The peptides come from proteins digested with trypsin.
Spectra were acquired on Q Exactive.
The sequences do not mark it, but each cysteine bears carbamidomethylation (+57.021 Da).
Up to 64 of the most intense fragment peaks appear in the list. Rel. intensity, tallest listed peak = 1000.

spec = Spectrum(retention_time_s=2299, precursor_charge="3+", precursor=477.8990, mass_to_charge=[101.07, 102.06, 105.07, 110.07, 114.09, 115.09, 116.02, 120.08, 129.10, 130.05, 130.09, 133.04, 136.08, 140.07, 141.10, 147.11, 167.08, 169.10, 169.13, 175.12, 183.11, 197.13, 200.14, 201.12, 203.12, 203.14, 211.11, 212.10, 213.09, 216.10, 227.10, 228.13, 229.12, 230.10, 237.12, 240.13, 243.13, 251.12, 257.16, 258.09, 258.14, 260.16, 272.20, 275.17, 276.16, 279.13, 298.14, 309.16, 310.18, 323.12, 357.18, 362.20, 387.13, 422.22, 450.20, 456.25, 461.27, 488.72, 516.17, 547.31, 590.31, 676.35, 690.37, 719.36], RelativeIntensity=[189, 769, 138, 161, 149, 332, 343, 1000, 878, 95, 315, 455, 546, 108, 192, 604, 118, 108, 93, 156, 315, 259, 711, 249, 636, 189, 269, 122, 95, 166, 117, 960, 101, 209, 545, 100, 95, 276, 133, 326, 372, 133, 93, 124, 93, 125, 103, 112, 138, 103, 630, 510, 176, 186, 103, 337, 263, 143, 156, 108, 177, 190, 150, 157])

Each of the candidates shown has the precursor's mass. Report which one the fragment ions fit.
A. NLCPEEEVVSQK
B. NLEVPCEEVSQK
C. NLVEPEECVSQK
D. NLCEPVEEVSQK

B, which is NLEVPCEEVSQK. Matches (b and y ions) = 5 for A, 10 for B, 7 for C and 7 for D.

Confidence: confident, 99%
Fragment assignments:
228.13	b2
129.10	y1-18
102.06	imm. E
200.14	a2
357.18	b3
147.11	y1
362.20	y3
133.04	imm. C(cam)
258.14	y2-17
456.25	b4
130.09	y1-17
211.11	b2-17
461.27	y4
101.07	imm. Q
590.31	y5
387.13	PCE internal
719.36	y6
516.17	PCEE internal
488.72	y8^2
257.16	y2-18
275.17	y2